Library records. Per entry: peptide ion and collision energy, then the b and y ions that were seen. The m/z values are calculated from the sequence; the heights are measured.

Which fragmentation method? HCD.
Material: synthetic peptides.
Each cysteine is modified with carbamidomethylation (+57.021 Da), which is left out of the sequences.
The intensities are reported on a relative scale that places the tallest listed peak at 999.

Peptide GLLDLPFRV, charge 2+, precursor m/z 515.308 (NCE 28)
mz:118.086 int:2 "y1"
mz:171.113 int:276 "b2"
mz:259.658 int:23 "y4^2+"
mz:274.187 int:23 "y2"
mz:284.197 int:117 "b3"
mz:316.200 int:64 "y5^2+"
mz:399.224 int:232 "b4"
mz:421.256 int:48 "y3"
mz:430.255 int:29 "y7^2+"
mz:456.769 int:8 "b8^2+"
mz:486.797 int:2 "y8^2+"
mz:512.308 int:57 "b5"
mz:518.309 int:999 "y4"
mz:609.361 int:1 "b6"
mz:631.393 int:349 "y5"
mz:746.420 int:514 "y6"
mz:859.504 int:235 "y7"
mz:912.530 int:2 "b8"

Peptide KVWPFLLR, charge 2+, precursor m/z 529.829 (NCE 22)
mz:175.119 int:57 "y1"
mz:228.171 int:260 "b2"
mz:323.208 int:17 "y5^2+"
mz:414.250 int:316 "b3"
mz:416.247 int:297 "y6^2+"
mz:465.782 int:18 "y7^2+"
mz:548.355 int:33 "y4"
mz:645.408 int:753 "y5"
mz:831.488 int:999 "y6"
mz:884.539 int:43 "b7"
mz:930.556 int:633 "y7"

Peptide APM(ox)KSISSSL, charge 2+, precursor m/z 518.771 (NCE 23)
mz:132.102 int:100 "y1"
mz:169.097 int:68 "b2"
mz:219.134 int:232 "y2"
mz:306.166 int:70 "y3"
mz:316.133 int:24 "b3"
mz:366.191 int:8 "b7^2+"
mz:393.198 int:99 "y4"
mz:409.707 int:27 "b8^2+"
mz:434.726 int:61 "y8^2+"
mz:444.228 int:188 "b4"
mz:453.223 int:196 "b9^2+"
mz:483.252 int:999 "y9^2+"
mz:506.282 int:23 "y5"
mz:531.260 int:28 "b5"
mz:593.314 int:23 "y6"
mz:644.344 int:118 "b6"
mz:721.409 int:78 "y7"
mz:731.376 int:105 "b7"
mz:818.408 int:130 "b8"
mz:868.444 int:140 "y8"
mz:905.440 int:96 "b9"
mz:965.497 int:17 "y9"

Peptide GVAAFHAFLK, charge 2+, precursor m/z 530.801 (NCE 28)
mz:147.113 int:215 "y1"
mz:157.097 int:304 "b2"
mz:228.134 int:307 "b3"
mz:260.197 int:86 "y2"
mz:299.171 int:144 "b4"
mz:381.719 int:60 "y6^2+"
mz:407.265 int:44 "y3"
mz:417.237 int:221 "y7^2+"
mz:446.240 int:40 "b5"
mz:452.756 int:999 "y8^2+"
mz:478.302 int:90 "y4"
mz:502.290 int:57 "y9^2+"
mz:583.299 int:75 "b6"
mz:615.361 int:221 "y5"
mz:654.336 int:59 "b7"
mz:762.430 int:332 "y6"
mz:801.404 int:64 "b8"
mz:833.467 int:285 "y7"
mz:904.504 int:450 "y8"
mz:914.488 int:157 "b9"

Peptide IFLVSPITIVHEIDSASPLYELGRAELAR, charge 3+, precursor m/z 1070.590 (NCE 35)
mz:175.119 int:106 "y1"
mz:246.156 int:17 "y2"
mz:261.160 int:999 "b2"
mz:280.164 int:11 "y5^2+"
mz:358.214 int:8 "y6^2+"
mz:359.240 int:67 "y3"
mz:374.244 int:405 "b3"
mz:443.267 int:48 "y8^2+"
mz:473.312 int:42 "b4"
mz:559.320 int:24 "y5"
mz:560.344 int:30 "b5"
mz:694.388 int:18 "y12^2+"
mz:715.421 int:7 "y6"
mz:737.904 int:8 "y13^2+"
mz:772.442 int:10 "y7"
mz:773.423 int:16 "y14^2+"
mz:816.939 int:171 "y15^2+"
mz:874.452 int:48 "y16^2+"
mz:885.526 int:35 "y8"
mz:930.994 int:62 "y17^2+"
mz:995.516 int:70 "y18^2+"
mz:1064.045 int:172 "y19^2+"
mz:1113.579 int:107 "y20^2+"
mz:1170.121 int:33 "y21^2+"
mz:1177.632 int:9 "y10"
mz:1220.645 int:61 "y22^2+"
mz:1277.187 int:16 "y23^2+"
mz:1325.714 int:160 "y24^2+"
mz:1326.226 int:568 "b24^2+"
mz:1361.744 int:30 "b25^2+"
mz:1369.230 int:121 "y25^2+"
mz:1387.769 int:9 "y12"
mz:1418.764 int:49 "y26^2+"
mz:1474.801 int:13 "y13"
mz:1475.306 int:20 "y27^2+"
mz:1632.870 int:46 "y15"